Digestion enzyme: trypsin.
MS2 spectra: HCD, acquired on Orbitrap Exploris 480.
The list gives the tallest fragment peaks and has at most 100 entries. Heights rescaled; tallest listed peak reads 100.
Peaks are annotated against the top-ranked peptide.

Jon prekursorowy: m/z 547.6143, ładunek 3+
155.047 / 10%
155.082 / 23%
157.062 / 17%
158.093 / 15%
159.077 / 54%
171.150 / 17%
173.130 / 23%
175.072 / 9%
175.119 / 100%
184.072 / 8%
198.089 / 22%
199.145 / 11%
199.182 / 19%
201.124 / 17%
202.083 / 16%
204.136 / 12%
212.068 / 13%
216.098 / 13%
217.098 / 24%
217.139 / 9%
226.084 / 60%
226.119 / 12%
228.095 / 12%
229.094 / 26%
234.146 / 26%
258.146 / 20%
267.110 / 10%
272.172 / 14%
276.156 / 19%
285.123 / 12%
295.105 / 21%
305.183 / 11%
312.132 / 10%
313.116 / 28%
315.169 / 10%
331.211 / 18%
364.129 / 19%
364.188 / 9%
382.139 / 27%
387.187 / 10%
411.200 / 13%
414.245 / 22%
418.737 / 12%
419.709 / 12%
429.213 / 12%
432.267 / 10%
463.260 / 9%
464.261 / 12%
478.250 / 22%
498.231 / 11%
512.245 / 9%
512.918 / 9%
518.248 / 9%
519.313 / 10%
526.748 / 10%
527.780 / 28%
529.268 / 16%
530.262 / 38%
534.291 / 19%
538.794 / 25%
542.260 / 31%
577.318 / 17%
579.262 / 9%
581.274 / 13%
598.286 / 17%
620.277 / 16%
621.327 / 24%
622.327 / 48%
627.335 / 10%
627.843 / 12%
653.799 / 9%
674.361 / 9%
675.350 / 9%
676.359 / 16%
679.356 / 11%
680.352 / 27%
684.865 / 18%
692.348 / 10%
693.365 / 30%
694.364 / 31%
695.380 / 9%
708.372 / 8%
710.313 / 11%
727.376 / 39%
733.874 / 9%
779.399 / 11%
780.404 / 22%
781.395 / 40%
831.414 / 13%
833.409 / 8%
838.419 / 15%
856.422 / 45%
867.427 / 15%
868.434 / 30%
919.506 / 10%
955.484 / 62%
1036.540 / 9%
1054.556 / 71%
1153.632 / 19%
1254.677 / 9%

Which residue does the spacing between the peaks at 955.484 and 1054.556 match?
The distance between the peaks is 99.072, which fits the residue mass of valine (V), 99.068.

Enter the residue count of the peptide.
Number of residues: 15.

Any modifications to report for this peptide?
No, nothing to report.

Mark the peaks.
y(2) +EK (276.156), y(4) +HE (542.260), y(6) +GK (727.376), y(6)^2 (364.188), y(7) +E (856.422), y(8) +V (955.484), y(8)^2 (478.250), y(9) +V (1054.556), y(9)^2 (527.780), y(10) +V (1153.632), y(10)^2 (577.318), y(11) +T (1254.677), y(11)^2 (627.843), y(12)^2 +N (684.865), b(2) +AS (159.077), y(2)-H2O (258.146), y(3)-H2O (387.187), y(7)-H2O (838.419), y(7)-H2O^2 (419.709), y(9)-H2O (1036.540), y(12)-NH3^2 (676.359), internal NTV (315.169), internal NNTV (429.213)

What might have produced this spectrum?
ASNNTVVVEGKHEEK
Est. probability: 99%

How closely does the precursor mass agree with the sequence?
From the calculated m/z, 547.6128, an error of +2.7 ppm follows.